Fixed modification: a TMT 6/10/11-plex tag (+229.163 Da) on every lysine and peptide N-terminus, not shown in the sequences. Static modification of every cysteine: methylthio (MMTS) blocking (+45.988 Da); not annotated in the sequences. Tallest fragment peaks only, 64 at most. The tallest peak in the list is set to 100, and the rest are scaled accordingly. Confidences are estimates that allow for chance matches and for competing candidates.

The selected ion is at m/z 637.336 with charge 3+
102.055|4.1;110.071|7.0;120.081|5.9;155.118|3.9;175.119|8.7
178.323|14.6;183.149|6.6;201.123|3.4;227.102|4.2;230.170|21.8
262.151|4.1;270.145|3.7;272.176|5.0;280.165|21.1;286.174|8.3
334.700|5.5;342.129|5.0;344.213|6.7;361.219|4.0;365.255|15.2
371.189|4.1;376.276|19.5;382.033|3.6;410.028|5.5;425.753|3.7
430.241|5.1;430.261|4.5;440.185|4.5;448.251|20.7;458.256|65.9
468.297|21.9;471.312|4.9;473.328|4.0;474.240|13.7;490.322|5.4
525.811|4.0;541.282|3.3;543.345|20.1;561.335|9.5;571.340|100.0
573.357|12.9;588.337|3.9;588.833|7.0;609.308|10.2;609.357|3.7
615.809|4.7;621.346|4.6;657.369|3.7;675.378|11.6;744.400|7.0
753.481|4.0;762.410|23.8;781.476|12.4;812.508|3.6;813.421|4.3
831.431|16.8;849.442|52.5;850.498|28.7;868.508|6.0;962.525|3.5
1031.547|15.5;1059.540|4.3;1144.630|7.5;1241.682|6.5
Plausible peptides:
- NNLPIS(+79.97)ISSNISVSR (secure, 98%)
Modifications: phosphorylation on S6 | Backbone bonds with an ion: 13 of 14 | Precursor neutral mass: 1908.986 Da
Matched peaks: 175.119 (y(1) +R), 262.151 (y(2) +S), 361.219 (y(3) +V), 448.251 (y(4) +S), 561.335 (y(5) +I), 675.378 (y(6) +N), 762.410 (y(7) +S), 849.442 (y(8) +S), 962.525 (y(9) +I), 344.213 (b(1) +N), 458.256 (b(2) +N), 571.340 (b(3) +L), 781.476 (b(5) +PI), 430.241 (y(4)-18), 657.369 (y(6)-18), 744.400 (y(7)-18), 831.431 (y(8)-18), 1031.547 (y(10)-98), 1144.630 (y(11)-98), 1241.682 (y(12)-98), 621.346 (y(12)-98^2), 850.498 (b(6)-98), 430.261 (a(2)), 543.345 (a(3)), 753.481 (a(5)), 201.123 (IS internal), 230.170 (tag ion)

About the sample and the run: Sample species: Mus musculus. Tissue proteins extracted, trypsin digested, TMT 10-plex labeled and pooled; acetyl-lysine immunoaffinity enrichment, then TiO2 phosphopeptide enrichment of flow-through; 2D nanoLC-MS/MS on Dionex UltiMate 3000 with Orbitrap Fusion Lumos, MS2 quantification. Experimental condition: strain: C57BL/6J; material: quadriceps muscle; extract: TiO2 phosphopeptide enrichment (acetyl-lysine flow-through); sex: male; mixed groups: young, aged, aged + Corylin, pooled reference. The protease here was trypsin. The mass spectrometer was Orbitrap Fusion Lumos.